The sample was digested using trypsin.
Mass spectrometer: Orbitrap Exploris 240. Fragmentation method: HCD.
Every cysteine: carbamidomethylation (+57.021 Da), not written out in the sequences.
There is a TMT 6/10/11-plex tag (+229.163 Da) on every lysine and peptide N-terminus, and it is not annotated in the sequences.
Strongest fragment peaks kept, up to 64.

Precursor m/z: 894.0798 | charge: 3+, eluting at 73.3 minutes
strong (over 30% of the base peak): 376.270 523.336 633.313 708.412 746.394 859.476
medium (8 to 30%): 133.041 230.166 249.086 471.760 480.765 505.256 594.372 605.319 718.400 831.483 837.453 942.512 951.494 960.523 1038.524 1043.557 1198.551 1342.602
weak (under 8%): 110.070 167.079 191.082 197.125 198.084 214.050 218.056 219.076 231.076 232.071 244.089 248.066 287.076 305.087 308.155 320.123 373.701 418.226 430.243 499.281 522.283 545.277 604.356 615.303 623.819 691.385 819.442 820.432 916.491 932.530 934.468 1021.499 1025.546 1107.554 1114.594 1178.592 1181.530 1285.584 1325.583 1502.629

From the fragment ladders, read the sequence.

The precursor appears at m/z 894.0798 with charge 3+; its neutral mass is 2679.218 Da.

y series, read from the C-terminus, starting from water plus a proton (19.018):
y1 376.270: +357.252 = K(+229.16)
y2 523.336: +147.066 = F
y3 594.372: +71.036 = A
y4 708.412: +114.040 = N
y5 837.453: +129.041 = E
y6 951.494: +114.041 = N
y7 1038.524: +87.030 = S
y8 1198.551: +160.027 = C(+57.02)
y9 1285.584: +87.033 = S
y10 1342.602: +57.018 = G
y11 1502.629: +160.027 = C(+57.02)
The last y ion falls 1177.60 short of MH+, which corresponds to residues not identified by this step

b series, read from the N-terminus, beginning at a proton (1.007):
b2 418.226: +417.219 = a gap that may be G + M, after taking off the terminal +229.16 (this step gives no order)
b3 505.256: +87.030 = S
b4 633.313: +128.057 = Q
b5 746.394: +113.081 = L/I
b6 859.476: +113.082 = L/I
b7 960.523: +101.047 = T
b8 1107.554: +147.031 = M(+15.99)
b9 1178.592: +71.038 = A

Result: <417.219>SQLLTM[Oxidation]ACGSCSNENAFK, incomplete where a mass is shown. Any L could be I.

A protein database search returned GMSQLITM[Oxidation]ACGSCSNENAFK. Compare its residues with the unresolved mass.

Gap 417.219 -> [TMT6plex]-GM (417.225)
Its calculated mass is 2679.253 Da, and the precursor gives 2679.218.

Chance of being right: 99%
Annotation:
- 746.394: b5
- 633.313: b4
- 859.476: b6
- 523.336: y2
- 376.270: y1
- 708.412: y4
- 594.372: y3
- 960.523: b7
- 718.400: a5
- 230.166: whole tag
- 1038.524: y7
- 942.512: b7-H2O
- 837.453: y5
- 951.494: y6
- 133.041: imm(C(cam))
- 605.319: a4
- 249.086: int. TM[Oxidation]
- 831.483: a6
- 505.256: b3
- 1342.602: y10
- 1198.551: y8
- 1043.557: b8-CH4SO
- 418.226: b2
- 1107.554: b8
- 1178.592: b9
- 320.123: int. TM[Oxidation]A
- 305.087: int. CGS
- 819.442: y5-H2O
- 1114.594: b9-CH4SO
- 615.303: b4-H2O
- 691.385: y4-NH3
- 1021.499: y7-NH3
- 1325.583: y10-NH3
- 1285.584: y9
- 218.056: int. CG
- 287.076: int. CGS-H2O
- 1502.629: y11
- 934.468: y6-NH3
- 191.082: int. MS-CO
- 932.530: a7
- 248.066: int. SC
- 244.089: int. NE
- 231.076: int. TM[Oxidation]-H2O
- 232.071: int. AC
- 820.432: y5-NH3
- 1181.530: y8-NH3
- 219.076: int. MS